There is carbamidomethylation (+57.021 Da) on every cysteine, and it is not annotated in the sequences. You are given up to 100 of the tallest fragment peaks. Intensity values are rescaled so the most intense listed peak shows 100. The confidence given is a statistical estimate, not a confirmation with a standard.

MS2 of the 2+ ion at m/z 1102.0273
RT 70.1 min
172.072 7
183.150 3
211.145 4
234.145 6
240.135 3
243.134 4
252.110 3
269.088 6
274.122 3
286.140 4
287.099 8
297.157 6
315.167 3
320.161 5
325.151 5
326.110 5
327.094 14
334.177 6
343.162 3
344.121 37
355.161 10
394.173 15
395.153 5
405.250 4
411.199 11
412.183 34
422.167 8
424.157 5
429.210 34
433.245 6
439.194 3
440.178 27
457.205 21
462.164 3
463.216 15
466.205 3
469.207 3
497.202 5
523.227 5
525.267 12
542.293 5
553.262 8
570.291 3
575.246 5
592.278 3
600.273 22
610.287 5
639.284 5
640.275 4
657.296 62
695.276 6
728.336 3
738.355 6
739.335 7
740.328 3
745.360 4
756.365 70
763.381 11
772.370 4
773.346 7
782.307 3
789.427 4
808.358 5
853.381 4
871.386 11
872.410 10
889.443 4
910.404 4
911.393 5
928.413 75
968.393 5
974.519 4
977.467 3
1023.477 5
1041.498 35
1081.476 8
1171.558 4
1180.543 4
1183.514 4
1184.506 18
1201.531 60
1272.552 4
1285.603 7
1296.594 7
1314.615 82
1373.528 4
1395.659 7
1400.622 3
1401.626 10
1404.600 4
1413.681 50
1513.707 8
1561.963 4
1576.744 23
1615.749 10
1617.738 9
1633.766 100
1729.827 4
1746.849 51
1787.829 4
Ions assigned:
- 234.145: y2
- 463.216: y4
- 600.273: y5
- 657.296: y6
- 756.365: y7
- 871.386: y8
- 928.413: y9
- 1041.498: y10
- 1201.531: y11
- 1314.615: y12
- 1413.681: y13
- 1576.744: y14
- 1633.766: y15
- 1746.849: y16
- 172.072: b2
- 287.099: b3
- 344.121: b4
- 457.205: b5
- 570.291: b6
- 889.443: b9
- 639.284: y6-H2O
- 640.275: y6-NH3
- 738.355: y7-H2O
- 739.335: y7-NH3
- 853.381: y8-H2O
- 910.404: y9-H2O
- 911.393: y9-NH3
- 1183.514: y11-H2O
- 1184.506: y11-NH3
- 1296.594: y12-H2O
- 1395.659: y13-H2O
- 1615.749: y15-H2O
- 1729.827: y16-NH3
- 269.088: b3-H2O
- 326.110: b4-H2O
- 327.094: b4-NH3
- 439.194: b5-H2O
- 440.178: b5-NH3
- 553.262: b6-NH3
- 610.287: b7-NH3
- 772.370: b8-H2O
- 773.346: b8-NH3
- 872.410: b9-NH3
- 429.210: a5
- 542.293: a6
- 252.110: int(HN)
- 274.122: int(LC)
- 286.140: int(DGI)
- 320.161: int(GYV)
- 334.177: int(IGY)
- 343.162: int(GDGI)
- 424.157: int(GHND)
- 433.245: int(IGYV)
Candidate: NGDGIIGYVLCIGDVGHNDSK
Probability correct: 0.99
Not ruled out: none in contention
Modified residues: only the fixed ones | Calculated monoisotopic mass: 2202.0375 Da | Precursor mass error: +1.1 ppm | Intensity explained: 78% | Backbone bonds with an ion: 17 of 20

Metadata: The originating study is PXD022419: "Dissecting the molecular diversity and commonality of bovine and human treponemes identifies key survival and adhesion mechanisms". Sample conditions: organism: Treponema phagedenis; material: cell pellet. Digestion protease: trypsin. Measured on Q Exactive.